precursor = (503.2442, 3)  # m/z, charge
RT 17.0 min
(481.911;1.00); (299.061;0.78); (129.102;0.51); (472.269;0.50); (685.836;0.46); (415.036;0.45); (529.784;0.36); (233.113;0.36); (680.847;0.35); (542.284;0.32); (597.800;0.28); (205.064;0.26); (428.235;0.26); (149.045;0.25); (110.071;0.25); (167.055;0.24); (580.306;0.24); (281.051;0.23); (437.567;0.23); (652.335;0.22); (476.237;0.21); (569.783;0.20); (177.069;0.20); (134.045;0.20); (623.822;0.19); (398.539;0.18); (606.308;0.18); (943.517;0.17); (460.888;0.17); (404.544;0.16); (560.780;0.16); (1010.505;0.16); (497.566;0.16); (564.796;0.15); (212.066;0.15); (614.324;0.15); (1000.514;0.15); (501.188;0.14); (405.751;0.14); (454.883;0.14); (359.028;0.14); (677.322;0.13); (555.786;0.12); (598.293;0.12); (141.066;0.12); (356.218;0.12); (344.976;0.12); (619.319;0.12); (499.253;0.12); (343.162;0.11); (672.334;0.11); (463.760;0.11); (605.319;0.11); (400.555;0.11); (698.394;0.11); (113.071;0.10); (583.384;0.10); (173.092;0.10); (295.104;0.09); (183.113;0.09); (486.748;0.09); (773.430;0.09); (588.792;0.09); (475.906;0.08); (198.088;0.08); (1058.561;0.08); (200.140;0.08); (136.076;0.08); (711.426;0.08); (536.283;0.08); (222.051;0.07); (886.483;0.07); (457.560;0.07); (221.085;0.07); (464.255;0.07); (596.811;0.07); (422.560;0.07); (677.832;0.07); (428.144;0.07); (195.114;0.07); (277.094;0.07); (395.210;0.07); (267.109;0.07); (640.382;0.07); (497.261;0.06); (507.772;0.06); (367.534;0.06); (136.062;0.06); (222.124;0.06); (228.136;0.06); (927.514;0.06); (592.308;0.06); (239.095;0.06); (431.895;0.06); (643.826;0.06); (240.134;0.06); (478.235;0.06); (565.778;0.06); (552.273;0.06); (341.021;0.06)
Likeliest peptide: M(+15.99)GGSTDGLRQKQVD - 0.99
Elemental formula: C59H102N20O24S; Calculated monoisotopic mass: 1506.7097 Da; Error: +0.7 ppm; Share of listed intensity explained: 30%; Measured neutral mass: 1506.711 Da
Ion assignments: 134.045 y1+, 233.113 y2+, 773.430 y6+, 472.269 y8++, 1058.561 y9+, 529.784 y9++, 580.306 y10++, 623.822 y11++, 652.335 y12++, 680.847 y13++, 205.064 b2+, 343.162 y3-H2O+, 463.760 y8-NH3++, 643.826 y12-NH3++, 672.334 y13-NH3++, 141.066 b2-CH4SO+, 198.088 b3-CH4SO+, 177.069 a2+, 481.911 precursor-CH4SO+++, 497.566 precursor-NH3+++

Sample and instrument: Organisms in this study: Escherichia coli and Homo sapiens. The sample: strain: A549; material: cells. Note that the peptides were measured with no protease digestion. For these measurements the instrument was Orbitrap Exploris 480 and fragmentation was done by HCD.